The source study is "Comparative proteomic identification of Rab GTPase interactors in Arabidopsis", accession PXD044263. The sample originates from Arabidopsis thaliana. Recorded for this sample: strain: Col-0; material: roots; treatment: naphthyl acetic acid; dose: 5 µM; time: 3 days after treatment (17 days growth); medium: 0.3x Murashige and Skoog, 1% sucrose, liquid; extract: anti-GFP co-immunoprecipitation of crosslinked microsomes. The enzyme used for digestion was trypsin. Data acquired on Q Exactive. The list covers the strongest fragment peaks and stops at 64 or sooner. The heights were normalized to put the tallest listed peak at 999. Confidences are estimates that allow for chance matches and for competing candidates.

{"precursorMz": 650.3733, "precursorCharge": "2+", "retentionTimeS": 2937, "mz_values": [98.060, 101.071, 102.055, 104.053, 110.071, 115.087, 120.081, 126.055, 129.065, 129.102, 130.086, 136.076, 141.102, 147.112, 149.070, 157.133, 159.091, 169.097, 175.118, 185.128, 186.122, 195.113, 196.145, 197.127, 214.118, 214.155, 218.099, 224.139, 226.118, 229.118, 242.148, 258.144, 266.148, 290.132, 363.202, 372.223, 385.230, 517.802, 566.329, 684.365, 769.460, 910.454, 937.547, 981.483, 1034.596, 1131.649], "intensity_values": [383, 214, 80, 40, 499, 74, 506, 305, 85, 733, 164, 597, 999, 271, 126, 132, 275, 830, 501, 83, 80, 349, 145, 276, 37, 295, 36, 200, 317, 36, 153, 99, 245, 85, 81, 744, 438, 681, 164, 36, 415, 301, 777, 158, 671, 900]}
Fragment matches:
175.118	y(1)
769.460	y(7)
385.230	y(7) 2+
937.547	y(9)
1034.596	y(10)
517.802	y(10) 2+
1131.649	y(11)
566.329	y(11) 2+
169.097	b(2)
266.148	b(3)
363.202	b(4)
372.223	y(3)-NH3
141.102	a(2)
195.113	int. PP
Peptide call: APPPPAPPSVTLR (90%)
Modified residues: none | Theoretical neutral mass: 1298.7347 Da | Error: -2.0 ppm | Intensity explained: 53% | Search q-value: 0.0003 | Precursor neutral mass: 1298.732 Da